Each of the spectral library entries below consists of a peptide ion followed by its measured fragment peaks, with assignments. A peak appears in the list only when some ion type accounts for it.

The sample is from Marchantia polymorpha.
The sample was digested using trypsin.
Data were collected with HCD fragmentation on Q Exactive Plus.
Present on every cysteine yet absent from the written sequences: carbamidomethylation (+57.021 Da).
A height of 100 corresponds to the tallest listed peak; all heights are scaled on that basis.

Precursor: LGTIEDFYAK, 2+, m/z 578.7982
1043.501 Th, 54 (y9)
1025.490 Th, 16 (y9-H2O)
986.481 Th, 20 (y8)
885.433 Th, 39 (y7)
772.349 Th, 100 (y6)
754.340 Th, 12 (y6-H2O)
643.308 Th, 29 (y5)
569.794 Th, 16 (precursor-H2O^2+)
528.280 Th, 24 (y4)
513.249 Th, 41 (y9-H2O^2+)
443.219 Th, 8 (y7^2+)
392.145 Th, 11 (int EDF)
381.212 Th, 24 (y3)
272.160 Th, 26 (b3)
254.149 Th, 26 (b3-H2O)
218.149 Th, 23 (y2)
215.138 Th, 14 (int TI)
197.127 Th, 13 (int TI-H2O)
187.144 Th, 38 (int TI-CO)
171.112 Th, 33 (b2)
147.113 Th, 21 (y1)
143.118 Th, 14 (a2)
136.075 Th, 13 (imm(Y))
130.086 Th, 14 (y1-NH3)
129.102 Th, 18 (y1-H2O)
120.081 Th, 50 (imm(F))
How sure: 0.99

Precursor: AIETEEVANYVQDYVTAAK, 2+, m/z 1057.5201
1570.772 Th, 23 (y14)
1441.733 Th, 32 (y13)
1342.662 Th, 100 (y12)
1325.638 Th, 10 (y12-NH3)
1271.626 Th, 64 (y11)
1157.582 Th, 42 (y10)
1120.512 Th, 13 (b10)
994.519 Th, 57 (y9)
895.450 Th, 47 (y8)
843.411 Th, 11 (b8)
772.371 Th, 20 (b7)
767.393 Th, 24 (y7)
754.362 Th, 12 (b7-H2O)
673.302 Th, 38 (b6)
655.293 Th, 18 (b6-H2O)
652.367 Th, 23 (y6)
544.261 Th, 18 (b5)
526.250 Th, 28 (b5-H2O)
489.301 Th, 25 (y5)
489.183 Th, 16 (int ETEE)
459.208 Th, 13 (int TEEV)
415.218 Th, 18 (b4)
397.208 Th, 18 (b4-H2O)
390.234 Th, 69 (y4)
360.140 Th, 37 (int ETE)
342.129 Th, 22 (int ETE-H2O)
314.171 Th, 24 (b3)
289.186 Th, 24 (y3)
259.092 Th, 14 (int EE)
231.097 Th, 23 (int ET)
218.150 Th, 31 (y2)
213.087 Th, 19 (int ET-H2O)
185.128 Th, 54 (b2)
157.133 Th, 48 (a2)
147.113 Th, 18 (y1)
How sure: 0.99